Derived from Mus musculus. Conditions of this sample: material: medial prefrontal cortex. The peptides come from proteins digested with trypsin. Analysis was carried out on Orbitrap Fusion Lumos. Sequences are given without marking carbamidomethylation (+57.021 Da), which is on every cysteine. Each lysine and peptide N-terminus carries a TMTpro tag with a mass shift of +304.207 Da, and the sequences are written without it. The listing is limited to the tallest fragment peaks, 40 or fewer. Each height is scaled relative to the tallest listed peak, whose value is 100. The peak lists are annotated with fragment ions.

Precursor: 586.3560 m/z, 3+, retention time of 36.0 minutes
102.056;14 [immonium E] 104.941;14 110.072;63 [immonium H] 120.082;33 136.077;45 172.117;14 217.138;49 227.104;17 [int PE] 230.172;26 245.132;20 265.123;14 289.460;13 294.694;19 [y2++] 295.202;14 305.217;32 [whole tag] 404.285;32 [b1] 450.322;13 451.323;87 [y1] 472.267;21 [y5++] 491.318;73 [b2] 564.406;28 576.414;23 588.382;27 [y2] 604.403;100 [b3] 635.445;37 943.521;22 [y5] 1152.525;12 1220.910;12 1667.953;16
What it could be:
1. VSIPIPEEHK: 99%
PTMs: only the fixed ones
Molecular formula: C68[13C]14H135N15[15N]4O22
Theoretical neutral mass: 1756.0380 Da
Precursor error: +4.6 ppm
Bonds covered: 6 of 9
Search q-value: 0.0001
Source protein: Protein 4.1 (Epb41, Q3UH12)
Species: Mus musculus
Measured neutral mass: 1756.046 Da
Stretches of unproven order: P4-I5, P6-E8